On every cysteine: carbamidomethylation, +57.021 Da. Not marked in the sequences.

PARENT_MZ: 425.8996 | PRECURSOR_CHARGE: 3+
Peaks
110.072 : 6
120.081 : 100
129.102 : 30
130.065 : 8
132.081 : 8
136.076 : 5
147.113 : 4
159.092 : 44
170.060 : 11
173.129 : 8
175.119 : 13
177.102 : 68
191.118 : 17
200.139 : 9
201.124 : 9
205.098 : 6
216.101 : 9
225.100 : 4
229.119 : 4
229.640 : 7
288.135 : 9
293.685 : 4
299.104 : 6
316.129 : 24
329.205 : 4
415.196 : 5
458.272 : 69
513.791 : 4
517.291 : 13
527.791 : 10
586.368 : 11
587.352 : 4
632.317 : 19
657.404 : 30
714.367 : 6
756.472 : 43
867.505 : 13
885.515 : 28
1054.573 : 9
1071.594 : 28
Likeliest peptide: GFWEVAKPSVR (99%)
Calculated monoisotopic mass: 1274.6772 Da | Bond coverage: 7 of 10 | Protein: Peptide transporter PTR2 (SMACR_07567, A0A8S8ZVS7) | Location: 329-339 | Neutral mass: 1274.677 Da
Peak identities:
Imm-F: 120.081
Imm-W: 159.092
y1: 175.119
a2: 177.102
int(AK): 200.139
int(EV-CO): 201.124
b2: 205.098
int(EV): 229.119
y4++: 229.640
int(WE-CO): 288.135
y5++: 293.685
int(WE): 316.129
y6++: 329.205
int(WEV): 415.196
y4: 458.272
y9-NH3++: 527.791
y5: 586.368
y6: 657.404
y7: 756.472
y8-H2O: 867.505
y8: 885.515
y9-NH3: 1054.573
y9: 1071.594

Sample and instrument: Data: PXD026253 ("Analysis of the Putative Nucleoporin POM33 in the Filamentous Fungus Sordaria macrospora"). The sample under study is from Sordaria macrospora. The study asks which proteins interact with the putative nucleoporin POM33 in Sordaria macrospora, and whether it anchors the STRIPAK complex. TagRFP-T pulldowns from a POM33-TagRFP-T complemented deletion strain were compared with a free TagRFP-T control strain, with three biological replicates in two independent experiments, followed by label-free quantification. Conditions of this sample: material: mycelium; medium: biomalt maize medium (BMM), liquid; time: 3 days growth; extract: anti-TagRFP-T pulldown, in-gel tryptic digest. Protein cleavage by trypsin. The instrument used was Q Exactive HF. Where isotope peaks gave a fragment's charge, it was converted to its singly charged m/z.